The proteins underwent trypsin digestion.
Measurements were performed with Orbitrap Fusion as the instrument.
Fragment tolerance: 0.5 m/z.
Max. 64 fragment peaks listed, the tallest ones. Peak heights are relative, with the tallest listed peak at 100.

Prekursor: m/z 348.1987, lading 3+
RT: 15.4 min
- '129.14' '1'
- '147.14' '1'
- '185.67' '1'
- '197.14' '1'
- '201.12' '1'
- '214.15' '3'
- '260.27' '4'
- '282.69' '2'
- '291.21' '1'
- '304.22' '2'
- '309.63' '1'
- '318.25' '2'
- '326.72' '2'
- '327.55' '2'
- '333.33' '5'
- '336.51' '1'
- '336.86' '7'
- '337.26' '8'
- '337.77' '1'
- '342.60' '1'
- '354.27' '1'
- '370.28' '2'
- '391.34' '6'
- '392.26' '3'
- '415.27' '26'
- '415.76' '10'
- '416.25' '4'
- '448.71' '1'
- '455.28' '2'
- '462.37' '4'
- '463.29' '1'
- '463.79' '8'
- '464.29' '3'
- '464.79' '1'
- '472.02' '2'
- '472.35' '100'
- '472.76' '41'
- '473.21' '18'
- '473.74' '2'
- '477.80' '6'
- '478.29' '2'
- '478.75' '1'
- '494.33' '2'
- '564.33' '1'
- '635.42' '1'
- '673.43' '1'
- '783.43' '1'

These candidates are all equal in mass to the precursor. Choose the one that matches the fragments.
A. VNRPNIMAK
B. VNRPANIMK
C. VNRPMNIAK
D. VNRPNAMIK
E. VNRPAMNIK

Answer: D (VNRPNAMIK). b and y ions matched: 11 for A, 11 for B, 9 for C, 16 for D and 12 for E.

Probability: 99%
Marked peaks:
214.15	b2+
260.27	y2+
337.26	y6++
391.34	y3+
415.27	y7++
462.37	y4+
463.29	y4+ iso1
472.35	y8++